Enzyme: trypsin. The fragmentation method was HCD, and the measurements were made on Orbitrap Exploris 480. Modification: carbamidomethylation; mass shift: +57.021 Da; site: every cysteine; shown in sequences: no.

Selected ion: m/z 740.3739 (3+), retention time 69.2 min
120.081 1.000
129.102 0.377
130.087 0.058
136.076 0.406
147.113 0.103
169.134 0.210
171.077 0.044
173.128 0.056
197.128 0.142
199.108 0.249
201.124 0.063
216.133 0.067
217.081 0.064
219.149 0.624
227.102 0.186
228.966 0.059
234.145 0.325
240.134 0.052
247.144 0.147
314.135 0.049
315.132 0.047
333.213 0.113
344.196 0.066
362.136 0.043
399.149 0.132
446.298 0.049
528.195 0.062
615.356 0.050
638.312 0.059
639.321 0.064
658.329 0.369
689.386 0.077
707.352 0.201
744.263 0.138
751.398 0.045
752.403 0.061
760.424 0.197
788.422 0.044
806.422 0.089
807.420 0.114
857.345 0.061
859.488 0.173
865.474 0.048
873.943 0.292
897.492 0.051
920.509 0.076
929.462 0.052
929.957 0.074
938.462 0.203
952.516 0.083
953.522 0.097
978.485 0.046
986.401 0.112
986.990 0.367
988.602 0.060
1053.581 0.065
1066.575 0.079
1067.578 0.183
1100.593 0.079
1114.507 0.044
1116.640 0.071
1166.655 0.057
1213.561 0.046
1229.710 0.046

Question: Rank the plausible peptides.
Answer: VFPEGDETDLEKVANELVSK
Posterior probability: 0.99
Runners-up: none in contention

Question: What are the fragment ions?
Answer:
m/z 120.081: immonium F
m/z 129.102: y1-H2O
m/z 130.087: y1-NH3
m/z 147.113: y1
m/z 199.108: internal PE-CO
m/z 216.133: y2-H2O
m/z 219.149: a2
m/z 227.102: internal PE
m/z 234.145: y2
m/z 247.144: b2
m/z 315.132: internal ANE
m/z 333.213: y3
m/z 344.196: b3
m/z 399.149: internal PEGD
m/z 446.298: y4
m/z 528.195: internal PEGDE
m/z 615.356: y11++
m/z 658.329: y18+++
m/z 689.386: y6
m/z 760.424: y7
m/z 859.488: y8
m/z 873.943: y16++
m/z 929.462: y17-H2O++
m/z 929.957: y17-NH3++
m/z 938.462: y17++
m/z 978.485: y18-NH3++
m/z 986.990: y18++
m/z 1229.710: y11
Further peaks fit a co-eluting peptide: TDPVFIVPQFGMK [z=2] - b2 217.081, b3 314.135, y6 707.352, y7 806.422, y9 1066.575